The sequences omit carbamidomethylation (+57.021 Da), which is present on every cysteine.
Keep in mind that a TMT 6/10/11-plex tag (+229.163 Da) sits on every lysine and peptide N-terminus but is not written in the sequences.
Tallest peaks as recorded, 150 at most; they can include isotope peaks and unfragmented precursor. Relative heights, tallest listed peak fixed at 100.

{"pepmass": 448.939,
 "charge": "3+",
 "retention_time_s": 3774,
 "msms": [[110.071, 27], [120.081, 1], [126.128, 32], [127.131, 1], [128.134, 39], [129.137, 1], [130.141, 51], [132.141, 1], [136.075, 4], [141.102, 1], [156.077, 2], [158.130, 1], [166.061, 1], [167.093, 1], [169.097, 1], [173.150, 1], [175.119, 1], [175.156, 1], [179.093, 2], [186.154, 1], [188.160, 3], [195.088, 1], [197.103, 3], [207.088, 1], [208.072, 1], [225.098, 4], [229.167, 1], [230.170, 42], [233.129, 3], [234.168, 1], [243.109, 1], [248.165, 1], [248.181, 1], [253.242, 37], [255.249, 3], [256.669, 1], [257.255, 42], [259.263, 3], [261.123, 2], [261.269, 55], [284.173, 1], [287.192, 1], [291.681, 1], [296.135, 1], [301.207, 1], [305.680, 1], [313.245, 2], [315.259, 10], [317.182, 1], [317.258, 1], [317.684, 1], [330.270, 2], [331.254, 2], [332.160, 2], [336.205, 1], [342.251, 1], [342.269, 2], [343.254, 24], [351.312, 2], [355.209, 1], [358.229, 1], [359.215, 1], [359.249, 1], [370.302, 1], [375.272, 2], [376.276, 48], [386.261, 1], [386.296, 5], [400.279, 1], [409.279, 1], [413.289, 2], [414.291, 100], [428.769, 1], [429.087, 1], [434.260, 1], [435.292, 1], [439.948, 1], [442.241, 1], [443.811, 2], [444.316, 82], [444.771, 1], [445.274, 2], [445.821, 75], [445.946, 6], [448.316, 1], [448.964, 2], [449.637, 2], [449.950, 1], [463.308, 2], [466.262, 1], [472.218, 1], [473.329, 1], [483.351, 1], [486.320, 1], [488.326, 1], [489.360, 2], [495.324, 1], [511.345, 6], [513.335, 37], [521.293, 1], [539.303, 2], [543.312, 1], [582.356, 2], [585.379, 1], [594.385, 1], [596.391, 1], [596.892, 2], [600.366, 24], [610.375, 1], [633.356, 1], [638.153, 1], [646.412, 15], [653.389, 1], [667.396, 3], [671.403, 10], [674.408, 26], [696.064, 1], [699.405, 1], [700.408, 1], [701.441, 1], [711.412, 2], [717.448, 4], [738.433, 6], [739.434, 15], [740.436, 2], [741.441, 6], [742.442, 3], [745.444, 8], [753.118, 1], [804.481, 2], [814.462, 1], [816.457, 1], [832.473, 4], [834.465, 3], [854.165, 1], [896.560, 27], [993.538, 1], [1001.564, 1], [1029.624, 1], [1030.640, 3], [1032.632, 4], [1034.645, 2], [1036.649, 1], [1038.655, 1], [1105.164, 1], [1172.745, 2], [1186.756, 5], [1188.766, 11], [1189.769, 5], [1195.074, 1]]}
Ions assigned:
y_1+ +K: 376.276
y_2+ +H: 513.335
y_3+ +S: 600.366
y_4+ +A: 671.403
y_4++: 336.205
y_5+ +Y: 834.465
y_6++ +P: 466.262
b_1+ +I: 343.254
b_2+ +A: 414.291
b_3+ +P: 511.345
b_4+ +Y: 674.408
b_5+ +A: 745.444
b_6+ +S: 832.473
y_1-NH3+: 359.249
y_2-H2O+: 495.324
y_3-H2O+: 582.356
y_3-H2O++: 291.681
y_4-H2O+: 653.389
y_5-H2O+: 816.457
b_6-H2O+: 814.462
a_1+: 315.259
a_2+: 386.296
a_3+: 483.351
a_4+: 646.412
a_5+: 717.448
a_6+: 804.481
int. AP-CO: 141.102
int. AP: 169.097
int. SH-CO: 197.103
int. SH-H2O: 207.088
int. SH: 225.098
int. PY-CO: 233.129
int. PY: 261.123
int. ASH: 296.135
int. APY: 332.160
Imm-H: 110.071
Imm-Y: 136.075
intact tag: 230.170
tag reporter: 126.128
tag reporter: 127.131
tag reporter: 128.134
tag reporter: 129.137
tag reporter: 130.141
Possible identities:
1. IAPYASHK [almost certain, 99%]
Mods: only the fixed ones
Chemical formula: C57[13C]8H103N13[15N]2O15
Calculated mass: 1343.7967 Da
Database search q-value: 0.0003
From protein: Pyruvate carboxylase (MGAL_10B041924, A0A8B6G4G5)
Position in protein: 156-163
Measured neutral mass: 1343.795 Da
Order taken from the database: none

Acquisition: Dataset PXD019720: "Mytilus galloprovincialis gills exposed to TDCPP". This one is from Mytilus galloprovincialis. The enzyme used for digestion was trypsin. The instrument used was LTQ Orbitrap Elite.